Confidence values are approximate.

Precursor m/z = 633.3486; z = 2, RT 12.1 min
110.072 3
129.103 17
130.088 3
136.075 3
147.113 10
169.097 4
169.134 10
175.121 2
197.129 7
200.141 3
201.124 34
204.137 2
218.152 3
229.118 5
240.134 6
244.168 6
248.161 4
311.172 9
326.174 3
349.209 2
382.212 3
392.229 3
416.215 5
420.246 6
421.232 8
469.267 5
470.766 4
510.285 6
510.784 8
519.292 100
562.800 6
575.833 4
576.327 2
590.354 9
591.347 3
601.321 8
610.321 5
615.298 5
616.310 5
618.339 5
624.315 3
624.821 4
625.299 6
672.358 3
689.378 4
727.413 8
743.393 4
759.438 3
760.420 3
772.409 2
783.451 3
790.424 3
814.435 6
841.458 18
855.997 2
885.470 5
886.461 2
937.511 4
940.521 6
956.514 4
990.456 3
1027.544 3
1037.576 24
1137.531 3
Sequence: N[Deamidated]IPVNHAVATTK (prob. 0.98)
Modifications: deamidation on N1
Chemical formula: C55H92N16O18
Calculated monoisotopic mass: 1264.6776 Da
Precursor error: +4.0 ppm
Explained intensity: 68%
Bonds covered: 10 of 11
Taxon: Methanococcus maripaludis
Precursor neutral mass: 1264.683 Da
Residues the ladder does not order: A7-V8
Identified fragments: 519.292 y10^2+, 201.124 a2, 1037.576 y10, 841.458 y8, 129.103 y1-H2O, 147.113 y1, 169.134 internal PV-CO, 311.172 internal PVN, 590.354 y6, 510.784 y10-NH3^2+, 421.232 y8^2+, 727.413 y7, 197.129 internal PV, 940.521 y9, 420.246 y4, 510.285 y10-H2O^2+, 229.118 b2, 618.339 internal PVNHAV, 248.161 y2, 470.766 y9^2+, 575.833 y11^2+, 110.072 imm H, 326.174 b3, 130.088 y1-NH3, 349.209 y3

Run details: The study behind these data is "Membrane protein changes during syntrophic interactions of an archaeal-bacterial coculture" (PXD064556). Species in the dataset: Nitratidesulfovibrio vulgaris str. Hildenborough and Methanococcus maripaludis S2. Recorded for this sample: treatment: monoculture; material: whole cells; medium: CCMA medium, anaerobic, 37 °C; time: stationary phase. Peptides were produced with trypsin as the protease. Instrument and fragmentation method: Orbitrap Exploris 480, HCD.